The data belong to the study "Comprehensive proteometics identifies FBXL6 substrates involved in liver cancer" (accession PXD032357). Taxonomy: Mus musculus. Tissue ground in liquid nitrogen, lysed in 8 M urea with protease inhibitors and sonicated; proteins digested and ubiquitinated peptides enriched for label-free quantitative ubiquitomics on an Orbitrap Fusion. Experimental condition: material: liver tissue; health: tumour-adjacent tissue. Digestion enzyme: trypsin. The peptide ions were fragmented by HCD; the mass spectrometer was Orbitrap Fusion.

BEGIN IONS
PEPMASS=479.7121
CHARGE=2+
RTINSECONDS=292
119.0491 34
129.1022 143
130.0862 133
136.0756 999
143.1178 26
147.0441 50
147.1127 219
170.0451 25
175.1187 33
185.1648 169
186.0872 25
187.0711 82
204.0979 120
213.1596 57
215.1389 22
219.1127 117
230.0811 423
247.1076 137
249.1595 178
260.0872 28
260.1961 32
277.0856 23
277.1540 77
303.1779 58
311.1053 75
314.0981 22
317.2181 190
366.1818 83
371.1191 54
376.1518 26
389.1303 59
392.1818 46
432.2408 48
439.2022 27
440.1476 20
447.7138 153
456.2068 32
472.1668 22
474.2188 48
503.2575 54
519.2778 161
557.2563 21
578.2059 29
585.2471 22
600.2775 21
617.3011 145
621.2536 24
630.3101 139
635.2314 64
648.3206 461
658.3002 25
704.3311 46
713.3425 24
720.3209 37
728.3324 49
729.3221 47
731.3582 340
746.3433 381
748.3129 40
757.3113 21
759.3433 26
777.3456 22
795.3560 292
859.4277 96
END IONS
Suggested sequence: YM[Oxidation]ESDGIK
How sure: firm, 99%
Elemental formula: C40H63N9O16S | Precursor mass error: -1.8 ppm | Matched intensity: 57% | Bond coverage: 7 of 7 | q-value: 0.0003 | Source protein: Carbamoyl-phosphate synthase [ammonia], mitochondrial (Cps1, Q8C196) | Protein's organism: Mus musculus | Order not fixed by the main ion series: none
Fragment annotation: 136.0756 Imm-Y, 648.3206 y6, 731.3582 y7-CH4SO, 795.3560 y7, 147.1127 y1, 317.2181 y3, 519.2778 y5, 447.7138 p-CH4SO²⁺, 129.1022 y1-H2O, 630.3101 y6-H2O, 247.1076 b2-CH4SO, 130.0862 y1-NH3, 311.1053 b2, 635.2314 b6-CH4SO, 389.1303 internal-ESDG, 432.2408 y4, 748.3129 b7-CH4SO, 260.1961 y2, 578.2059 b5-CH4SO, 260.0872 internal-SDG, 376.1518 b3-CH4SO, 277.0856 internal-M[Oxidation]E, 777.3456 y7-H2O, 440.1476 b3